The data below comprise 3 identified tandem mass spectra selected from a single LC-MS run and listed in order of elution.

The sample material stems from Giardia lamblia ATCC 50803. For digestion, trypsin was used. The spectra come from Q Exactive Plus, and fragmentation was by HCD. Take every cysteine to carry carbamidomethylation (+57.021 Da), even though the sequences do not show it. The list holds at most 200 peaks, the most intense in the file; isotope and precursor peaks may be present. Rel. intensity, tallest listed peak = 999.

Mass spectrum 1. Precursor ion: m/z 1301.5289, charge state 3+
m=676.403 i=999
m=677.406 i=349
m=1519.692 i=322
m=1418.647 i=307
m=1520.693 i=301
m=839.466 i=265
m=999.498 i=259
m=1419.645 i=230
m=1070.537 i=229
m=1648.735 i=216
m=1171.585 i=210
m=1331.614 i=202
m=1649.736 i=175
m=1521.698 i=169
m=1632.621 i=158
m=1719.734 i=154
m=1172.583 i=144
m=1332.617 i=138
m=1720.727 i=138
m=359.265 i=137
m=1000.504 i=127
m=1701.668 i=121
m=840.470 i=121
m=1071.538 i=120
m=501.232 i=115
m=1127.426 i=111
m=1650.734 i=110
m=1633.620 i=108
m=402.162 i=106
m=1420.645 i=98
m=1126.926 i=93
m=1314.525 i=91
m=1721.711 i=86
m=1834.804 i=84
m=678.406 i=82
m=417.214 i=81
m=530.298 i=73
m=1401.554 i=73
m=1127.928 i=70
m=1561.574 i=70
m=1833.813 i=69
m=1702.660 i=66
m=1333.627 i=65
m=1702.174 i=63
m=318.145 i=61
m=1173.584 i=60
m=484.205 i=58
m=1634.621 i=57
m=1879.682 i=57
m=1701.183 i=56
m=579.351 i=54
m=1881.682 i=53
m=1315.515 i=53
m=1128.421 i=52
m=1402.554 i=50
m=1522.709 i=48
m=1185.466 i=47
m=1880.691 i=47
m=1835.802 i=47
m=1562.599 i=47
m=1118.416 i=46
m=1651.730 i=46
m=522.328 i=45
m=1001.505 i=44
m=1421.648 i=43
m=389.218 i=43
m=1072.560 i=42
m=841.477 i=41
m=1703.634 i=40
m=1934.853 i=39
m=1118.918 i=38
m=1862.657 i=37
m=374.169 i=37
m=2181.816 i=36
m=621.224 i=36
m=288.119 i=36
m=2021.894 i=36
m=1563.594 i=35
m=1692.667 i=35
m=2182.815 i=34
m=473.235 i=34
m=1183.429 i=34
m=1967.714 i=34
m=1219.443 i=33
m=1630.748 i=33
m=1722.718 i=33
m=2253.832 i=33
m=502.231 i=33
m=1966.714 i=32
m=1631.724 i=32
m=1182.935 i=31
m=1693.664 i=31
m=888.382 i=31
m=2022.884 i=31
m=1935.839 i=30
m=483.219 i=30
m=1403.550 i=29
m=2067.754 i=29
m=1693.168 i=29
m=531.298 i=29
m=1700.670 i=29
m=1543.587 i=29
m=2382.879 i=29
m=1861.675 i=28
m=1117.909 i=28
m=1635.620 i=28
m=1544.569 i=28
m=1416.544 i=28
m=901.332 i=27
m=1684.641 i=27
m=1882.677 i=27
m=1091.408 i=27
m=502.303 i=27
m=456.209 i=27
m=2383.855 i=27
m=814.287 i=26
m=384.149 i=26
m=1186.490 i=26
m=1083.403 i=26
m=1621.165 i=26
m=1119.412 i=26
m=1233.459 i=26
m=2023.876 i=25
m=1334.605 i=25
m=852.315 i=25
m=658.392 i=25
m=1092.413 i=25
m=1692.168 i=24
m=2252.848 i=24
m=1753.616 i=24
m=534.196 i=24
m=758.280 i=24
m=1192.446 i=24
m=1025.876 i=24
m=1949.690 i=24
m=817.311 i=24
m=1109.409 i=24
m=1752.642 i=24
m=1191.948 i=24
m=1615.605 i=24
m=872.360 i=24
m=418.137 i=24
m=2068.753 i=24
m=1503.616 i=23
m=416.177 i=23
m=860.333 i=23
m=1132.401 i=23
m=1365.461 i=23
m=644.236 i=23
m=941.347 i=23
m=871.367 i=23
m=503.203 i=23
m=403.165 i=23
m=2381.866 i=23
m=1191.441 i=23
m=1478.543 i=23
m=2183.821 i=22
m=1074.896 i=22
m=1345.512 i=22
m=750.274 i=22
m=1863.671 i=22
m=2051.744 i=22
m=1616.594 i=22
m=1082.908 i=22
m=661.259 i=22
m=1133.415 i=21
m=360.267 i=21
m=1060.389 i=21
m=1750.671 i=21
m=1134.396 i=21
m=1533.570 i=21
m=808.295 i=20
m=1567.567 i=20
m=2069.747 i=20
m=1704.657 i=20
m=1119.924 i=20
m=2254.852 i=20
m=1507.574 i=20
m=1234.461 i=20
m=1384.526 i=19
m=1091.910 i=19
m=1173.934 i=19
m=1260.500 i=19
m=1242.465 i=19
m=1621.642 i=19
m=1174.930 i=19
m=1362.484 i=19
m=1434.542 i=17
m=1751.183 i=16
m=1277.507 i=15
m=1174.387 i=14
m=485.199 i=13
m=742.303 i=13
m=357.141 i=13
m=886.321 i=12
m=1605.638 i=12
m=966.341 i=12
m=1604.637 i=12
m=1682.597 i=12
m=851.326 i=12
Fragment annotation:
359.265 → y3 +VLK
522.328 → y4 +Y
579.351 → y5 +G
676.403 → y6 +P
839.466 → y7 +Y
999.498 → y8 +C
1070.537 → y9 +A
1171.585 → y10 +T
1331.614 → y11 +C
1418.647 → y12 +S
1519.692 → y13 +T
1648.735 → y14 +E
1833.813 → y16 +NA
1934.853 → y17 +T
2021.894 → y18 +S
1700.670 → y29++
288.119 → b3 +TDA
402.162 → b4 +N
501.232 → b5 +V
661.259 → b6 +C
888.382 → b8 +NL
1314.525 → b11 +CHE
1401.554 → b12 +S
1561.574 → b13 +C
1632.621 → b14 +A
860.333 → b15++ +S
1879.682 → b16 +C
1966.714 → b17 +S
2067.754 → b18 +T
2181.816 → b19 +N
1091.408 → b19++
2252.848 → b20 +A
1126.926 → b20++
2381.866 → b21 +E
1191.441 → b21++
1692.168 → y29-NH3++
384.149 → b4-H2O
483.219 → b5-H2O
484.205 → b5-NH3
644.236 → b6-NH3
758.280 → b7-NH3
871.367 → b8-NH3
1384.526 → b12-NH3
1544.569 → b13-NH3
1615.605 → b14-NH3
808.295 → b14-NH3++
851.326 → b15-H2O++
1861.675 → b16-H2O
1862.657 → b16-NH3
1949.690 → b17-NH3
1025.876 → b18-NH3++
1118.416 → b20-NH3++
1182.935 → b21-NH3++
1233.459 → b22-NH3++
374.169 → a4
473.235 → a5
318.145 → int YPG
416.177 → int TNAE
417.214 → int PGYV
530.298 → int PGYVL
360.267 → y3 M+1
403.165 → b4 M+1
502.231 → b5 M+1
531.298 → int PGYVL M+1
677.406 → y6 M+1
678.406 → y6 M+2
840.470 → y7 M+1
841.477 → y7 M+2
1000.504 → y8 M+1
1001.505 → y8 M+2
1071.538 → y9 M+1
1091.910 → b19++ M+1
1092.413 → b19++ M+2
1118.918 → b20-NH3++ M+1
1119.412 → b20-NH3++ M+2
1119.924 → b20-NH3++ M+3
1127.426 → b20++ M+1
1127.928 → b20++ M+2
1128.421 → b20++ M+3
1172.583 → y10 M+1
1173.584 → y10 M+2
1183.429 → b21-NH3++ M+1
1191.948 → b21++ M+1
1192.446 → b21++ M+2
1332.617 → y11 M+1
1333.627 → y11 M+2
1402.554 → b12 M+1
1403.550 → b12 M+2
1419.645 → y12 M+1
1420.645 → y12 M+2
1421.648 → y12 M+3
1520.693 → y13 M+1
1521.698 → y13 M+2
1522.709 → y13 M+3
1633.620 → b14 M+1
1634.621 → b14 M+2
1635.620 → b14 M+3
1649.736 → y14 M+1
1650.734 → y14 M+2
1651.730 → y14 M+3
1692.667 → y29-NH3++ M+1
1693.168 → y29-NH3++ M+2
1693.664 → y29-NH3++ M+3
1701.183 → y29++ M+1
1834.804 → y16 M+1
1835.802 → y16 M+2
1863.671 → b16-NH3 M+1
1880.691 → b16 M+1
1881.682 → b16 M+2
1882.677 → b16 M+3
1967.714 → b17 M+1
2022.884 → y18 M+1
2023.876 → y18 M+2
2068.753 → b18 M+1
2069.747 → b18 M+2
2182.815 → b19 M+1
2183.821 → b19 M+2
2382.879 → b21 M+1
Rank 1: TDANVCNLCHESCASCSTNAETSCTACYPGYVLK via the M+2 peak
Confidence: 99%
Calculated monoisotopic mass: 3899.5624 Da
Matched intensity: 79%
Organism: Giardia intestinalis

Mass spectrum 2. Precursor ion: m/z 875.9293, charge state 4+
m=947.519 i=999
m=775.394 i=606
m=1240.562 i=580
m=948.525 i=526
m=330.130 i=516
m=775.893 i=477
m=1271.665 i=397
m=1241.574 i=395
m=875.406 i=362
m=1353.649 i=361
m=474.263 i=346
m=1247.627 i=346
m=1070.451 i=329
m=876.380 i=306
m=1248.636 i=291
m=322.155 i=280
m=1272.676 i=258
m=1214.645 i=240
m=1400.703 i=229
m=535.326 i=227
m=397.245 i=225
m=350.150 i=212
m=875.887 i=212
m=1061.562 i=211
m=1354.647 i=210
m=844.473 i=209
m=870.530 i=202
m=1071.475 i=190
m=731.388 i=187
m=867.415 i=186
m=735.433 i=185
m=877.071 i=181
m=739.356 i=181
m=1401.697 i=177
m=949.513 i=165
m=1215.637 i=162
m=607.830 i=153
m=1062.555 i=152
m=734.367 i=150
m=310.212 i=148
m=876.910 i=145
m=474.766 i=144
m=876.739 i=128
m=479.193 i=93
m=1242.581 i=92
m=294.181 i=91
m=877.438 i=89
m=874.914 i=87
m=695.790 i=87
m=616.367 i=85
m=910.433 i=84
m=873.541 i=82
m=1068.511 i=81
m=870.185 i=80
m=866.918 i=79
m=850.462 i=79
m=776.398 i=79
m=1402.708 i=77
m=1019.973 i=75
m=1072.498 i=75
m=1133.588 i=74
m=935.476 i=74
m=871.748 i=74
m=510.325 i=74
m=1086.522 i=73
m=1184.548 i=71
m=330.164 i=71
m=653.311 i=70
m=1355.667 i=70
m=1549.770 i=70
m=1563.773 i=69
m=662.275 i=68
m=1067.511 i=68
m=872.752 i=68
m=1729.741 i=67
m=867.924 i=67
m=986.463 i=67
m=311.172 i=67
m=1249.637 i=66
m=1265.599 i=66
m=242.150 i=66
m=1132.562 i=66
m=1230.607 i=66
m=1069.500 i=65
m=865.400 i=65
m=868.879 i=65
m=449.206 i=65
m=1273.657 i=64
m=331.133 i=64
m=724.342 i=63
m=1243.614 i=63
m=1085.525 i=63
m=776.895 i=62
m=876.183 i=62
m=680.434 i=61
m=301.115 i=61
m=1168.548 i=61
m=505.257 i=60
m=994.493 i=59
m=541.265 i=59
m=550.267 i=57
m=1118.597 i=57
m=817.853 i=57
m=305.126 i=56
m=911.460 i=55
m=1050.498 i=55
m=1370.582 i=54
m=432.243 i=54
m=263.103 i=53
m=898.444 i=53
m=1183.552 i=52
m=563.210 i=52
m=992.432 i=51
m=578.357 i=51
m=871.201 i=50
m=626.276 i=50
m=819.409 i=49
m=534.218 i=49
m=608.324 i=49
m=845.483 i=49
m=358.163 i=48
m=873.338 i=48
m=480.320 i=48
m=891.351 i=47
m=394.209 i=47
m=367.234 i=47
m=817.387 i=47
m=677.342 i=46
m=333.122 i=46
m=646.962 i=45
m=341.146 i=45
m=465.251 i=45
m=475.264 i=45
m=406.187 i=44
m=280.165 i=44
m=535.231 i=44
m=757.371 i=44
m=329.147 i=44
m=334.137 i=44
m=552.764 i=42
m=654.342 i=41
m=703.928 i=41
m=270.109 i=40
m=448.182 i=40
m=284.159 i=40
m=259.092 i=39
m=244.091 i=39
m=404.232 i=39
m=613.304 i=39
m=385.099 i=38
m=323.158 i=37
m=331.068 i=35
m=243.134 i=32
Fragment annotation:
294.181 → y2 +FK
535.326 → y4 +LQ
735.433 → y6 +TV
850.462 → y7 +D
947.519 → y8 +P
474.263 → y8++
1061.562 → y9 +N
1247.627 → y11 +DA
731.388 → y13++ +TI
330.130 → b3 +DVD
534.218 → b5 +FG
662.275 → b6 +Q
891.351 → b9 +DGG
1019.973 → b20++
1184.548 → b23++ +TID
404.232 → y3-H2O
465.251 → y8-H2O++
1230.607 → y11-NH3
873.338 → b9-H2O
301.115 → int GQD
311.172 → int PVN
329.147 → int DGGV
330.164 → int TID
448.182 → int DFGQ
654.342 → int PDTVLQ
331.133 → b3 M+1
474.766 → y8++ M+1
475.264 → y8++ M+2
948.525 → y8 M+1
1248.636 → y11 M+1
1249.637 → y11 M+2
Rank 1: DVDFGQDGGVLNGSMHVPVNTIDANPDTVLQFK via the M+1 peak
Confidence: 85%
Calculated monoisotopic mass: 3498.6725 Da
Matched intensity: 28%
Organism: Giardia intestinalis

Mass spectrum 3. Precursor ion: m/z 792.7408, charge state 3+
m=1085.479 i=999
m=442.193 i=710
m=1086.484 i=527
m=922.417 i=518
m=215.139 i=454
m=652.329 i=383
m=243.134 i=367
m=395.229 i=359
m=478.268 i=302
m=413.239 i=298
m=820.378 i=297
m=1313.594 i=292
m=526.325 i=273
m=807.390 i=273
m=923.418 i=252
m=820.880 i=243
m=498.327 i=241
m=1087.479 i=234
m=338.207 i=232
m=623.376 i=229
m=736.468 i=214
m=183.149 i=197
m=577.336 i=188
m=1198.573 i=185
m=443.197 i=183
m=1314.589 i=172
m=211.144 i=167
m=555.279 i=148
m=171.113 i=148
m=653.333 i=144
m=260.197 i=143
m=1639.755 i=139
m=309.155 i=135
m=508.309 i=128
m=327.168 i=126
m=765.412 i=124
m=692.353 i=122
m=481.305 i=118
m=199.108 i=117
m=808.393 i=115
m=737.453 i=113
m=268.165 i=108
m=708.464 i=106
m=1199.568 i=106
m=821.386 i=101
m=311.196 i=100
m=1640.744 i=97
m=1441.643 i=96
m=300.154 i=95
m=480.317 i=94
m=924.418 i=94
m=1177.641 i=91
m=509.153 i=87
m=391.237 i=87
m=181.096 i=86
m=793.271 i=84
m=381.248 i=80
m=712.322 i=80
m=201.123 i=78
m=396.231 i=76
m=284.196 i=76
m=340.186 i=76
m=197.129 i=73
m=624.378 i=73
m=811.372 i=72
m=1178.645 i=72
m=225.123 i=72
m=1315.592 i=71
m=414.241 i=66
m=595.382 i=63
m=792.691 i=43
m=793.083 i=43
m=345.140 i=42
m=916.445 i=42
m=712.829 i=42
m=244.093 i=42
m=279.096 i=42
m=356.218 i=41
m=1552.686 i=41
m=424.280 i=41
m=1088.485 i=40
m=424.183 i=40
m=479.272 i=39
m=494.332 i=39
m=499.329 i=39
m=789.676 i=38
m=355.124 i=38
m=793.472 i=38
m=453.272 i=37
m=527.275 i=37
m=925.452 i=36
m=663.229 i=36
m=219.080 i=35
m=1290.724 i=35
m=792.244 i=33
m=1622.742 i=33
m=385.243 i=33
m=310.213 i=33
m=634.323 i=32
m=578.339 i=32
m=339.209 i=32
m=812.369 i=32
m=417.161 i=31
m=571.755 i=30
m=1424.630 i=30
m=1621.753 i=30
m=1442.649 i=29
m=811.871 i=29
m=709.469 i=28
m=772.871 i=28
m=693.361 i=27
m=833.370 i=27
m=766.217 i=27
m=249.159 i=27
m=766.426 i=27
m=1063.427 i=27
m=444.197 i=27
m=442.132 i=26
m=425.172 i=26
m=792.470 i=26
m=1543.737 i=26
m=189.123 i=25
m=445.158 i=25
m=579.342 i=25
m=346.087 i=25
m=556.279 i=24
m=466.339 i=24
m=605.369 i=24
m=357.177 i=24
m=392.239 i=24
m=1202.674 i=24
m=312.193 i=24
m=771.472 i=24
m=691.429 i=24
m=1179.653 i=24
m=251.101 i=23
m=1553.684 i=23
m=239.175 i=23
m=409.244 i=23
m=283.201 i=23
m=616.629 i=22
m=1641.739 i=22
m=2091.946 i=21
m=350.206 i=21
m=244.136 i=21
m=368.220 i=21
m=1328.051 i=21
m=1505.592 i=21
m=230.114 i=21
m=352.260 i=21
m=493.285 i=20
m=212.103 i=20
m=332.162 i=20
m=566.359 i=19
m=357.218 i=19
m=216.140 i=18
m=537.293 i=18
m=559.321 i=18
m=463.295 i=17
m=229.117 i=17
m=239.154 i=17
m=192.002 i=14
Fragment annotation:
260.197 → y2 +IK
391.237 → y3 +M
478.268 → y4 +S
577.336 → y5 +V
807.390 → y7 +DD
922.417 → y8 +D
1085.479 → y9 +Y
1198.573 → y10 +I
1313.594 → y11 +D
1441.643 → y12 +Q
1639.755 → y14 +PT
820.378 → y14++
925.452 → y16++ +PL
243.134 → b2 +EL
356.218 → b3 +L
413.239 → b4 +G
526.325 → b5 +L
623.376 → b6 +P
736.468 → b7 +L
1177.641 → b11
1290.724 → b12 +I
559.321 → y5-H2O
1424.630 → y12-NH3
712.322 → y12-H2O++
1621.753 → y14-H2O
811.372 → y14-H2O++
916.445 → y16-H2O++
225.123 → b2-H2O
338.207 → b3-H2O
395.229 → b4-H2O
508.309 → b5-H2O
605.369 → b6-H2O
215.139 → a2
385.243 → a4
498.327 → a5
595.382 → a6
708.464 → a7
171.113 → int LG
181.096 → int PT-H2O
183.149 → int LP-CO
199.108 → int PT
201.123 → int DI-CO
211.144 → int LP
212.103 → int TQ-H2O
219.080 → int SM
229.117 → int DI
230.114 → int TQ
244.093 → int QD
251.101 → int YD-CO
268.165 → int GLP
279.096 → int YD
284.196 → int LLG
309.155 → int PTQ-H2O
312.193 → int LPT
327.168 → int PTQ
332.162 → int SMI
345.140 → int TQD
346.087 → int DDD
357.177 → int QDI
381.248 → int LGLP
409.244 → int PLPT
417.161 → int DDVS
442.193 → int PTQD
445.158 → int DDDV
509.153 → int YDDD
555.279 → int PTQDI
652.329 → int PLPTQD
216.140 → a2 M+1
244.136 → b2 M+1
339.209 → b3-H2O M+1
357.218 → b3 M+1
392.239 → y3 M+1
396.231 → b4-H2O M+1
414.241 → b4 M+1
443.197 → int PTQD M+1
444.197 → int PTQD M+2
479.272 → y4 M+1
499.329 → a5 M+1
556.279 → int PTQDI M+1
578.339 → y5 M+1
579.342 → y5 M+2
624.378 → b6 M+1
653.333 → int PLPTQD M+1
709.469 → a7 M+1
712.829 → y12-H2O++ M+1
808.393 → y7 M+1
811.871 → y14-H2O++ M+1
812.369 → y14-H2O++ M+2
820.880 → y14++ M+1
821.386 → y14++ M+2
923.418 → y8 M+1
924.418 → y8 M+2
1086.484 → y9 M+1
1087.479 → y9 M+2
1088.485 → y9 M+3
1178.645 → b11 M+1
1179.653 → b11 M+2
1199.568 → y10 M+1
1314.589 → y11 M+1
1315.592 → y11 M+2
1442.649 → y12 M+1
1622.742 → y14-H2O M+1
Rank 1: ELLGLPLPTQDIYDDDVSMIK via the M+1 peak
Confidence: 99%
Calculated monoisotopic mass: 2374.1978 Da
Matched intensity: 84%
Organism: Giardia intestinalis